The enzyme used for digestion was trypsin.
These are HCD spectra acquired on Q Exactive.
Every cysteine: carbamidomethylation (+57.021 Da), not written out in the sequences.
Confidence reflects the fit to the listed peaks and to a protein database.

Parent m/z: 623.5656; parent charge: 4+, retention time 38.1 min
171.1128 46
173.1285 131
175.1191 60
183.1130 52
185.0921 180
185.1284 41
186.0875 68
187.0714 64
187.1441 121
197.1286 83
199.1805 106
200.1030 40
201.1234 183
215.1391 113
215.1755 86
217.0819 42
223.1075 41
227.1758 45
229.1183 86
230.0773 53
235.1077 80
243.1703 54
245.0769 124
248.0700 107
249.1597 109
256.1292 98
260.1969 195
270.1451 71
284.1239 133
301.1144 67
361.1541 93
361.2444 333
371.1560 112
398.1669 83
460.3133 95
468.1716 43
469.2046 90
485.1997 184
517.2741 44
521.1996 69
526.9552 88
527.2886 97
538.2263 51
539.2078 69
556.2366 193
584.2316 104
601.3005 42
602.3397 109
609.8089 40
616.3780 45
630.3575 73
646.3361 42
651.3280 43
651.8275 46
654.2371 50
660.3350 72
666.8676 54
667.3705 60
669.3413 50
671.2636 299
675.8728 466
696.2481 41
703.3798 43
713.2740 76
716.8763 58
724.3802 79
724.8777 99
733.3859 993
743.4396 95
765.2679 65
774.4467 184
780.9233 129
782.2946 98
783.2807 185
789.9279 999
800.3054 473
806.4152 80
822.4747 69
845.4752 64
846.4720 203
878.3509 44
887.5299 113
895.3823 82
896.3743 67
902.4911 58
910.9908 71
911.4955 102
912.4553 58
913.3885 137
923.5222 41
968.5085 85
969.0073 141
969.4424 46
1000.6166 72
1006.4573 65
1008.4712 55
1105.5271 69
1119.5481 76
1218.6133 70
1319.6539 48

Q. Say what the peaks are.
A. [(789.9279, "y13++"), (733.3859, "y12++"), (800.3054, "b8"), (675.8728, "y11++"), (361.2444, "y3"), (671.2636, "b7"), (846.4720, "y14++"), (260.1969, "y2"), (556.2366, "b6"), (783.2807, "b8-NH3"), (485.1997, "b5"), (201.1234, "VT internal"), (185.0921, "b2"), (969.0073, "y16++ M+1"), (913.3885, "b9"), (284.1239, "PAD internal"), (173.1285, "VT-CO internal"), (780.9233, "y13-H2O++"), (245.0769, "DE internal"), (187.1441, "TL-CO internal"), (215.1391, "TL internal"), (371.1560, "b4"), (602.3397, "y10++"), (199.1805, "IL-CO internal"), (584.2316, "PADNAD internal"), (911.4955, "y15++ M+1"), (724.8777, "y12-NH3++"), (782.2946, "b8-H2O"), (256.1292, "b3"), (527.2886, "y13+++ M+1"), (460.3133, "y4"), (469.2046, "PADNA internal"), (526.9552, "y13+++"), (229.1183, "LD internal"), (968.5085, "y16++"), (398.1669, "PADN internal"), (197.1286, "TL-H2O internal"), (235.1077, "FS internal"), (724.3802, "y12-H2O++"), (910.9908, "y15++"), (539.2078, "b6-NH3"), (186.0875, "NA internal"), (301.1144, "ADN internal"), (187.0714, "AD internal"), (667.3705, "y11-H2O++ M+1"), (1008.4712, "b10-H2O"), (666.8676, "y11-H2O++"), (243.1703, "y2-NH3"), (230.0773, "DN internal"), (183.1130, "VT-H2O internal"), (538.2263, "b6-H2O"), (654.2371, "b7-NH3"), (227.1758, "IL internal"), (468.1716, "b5-NH3"), (217.0819, "DE-CO internal")]

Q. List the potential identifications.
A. SPADNADEILDFSREENKVTLK (highly likely)

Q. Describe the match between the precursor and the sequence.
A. Error in ppm: +3.8 (calculated m/z 623.5632).

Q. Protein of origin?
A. YvlB/LiaX N-terminal domain-containing protein (Cthe_2130, A3DHA6, Acetivibrio thermocellus), residues 203 to 224.

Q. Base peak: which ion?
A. m/z 789.9279, ion y13++, the last 13 residues (LDFSREENKVTLK), charge 2+.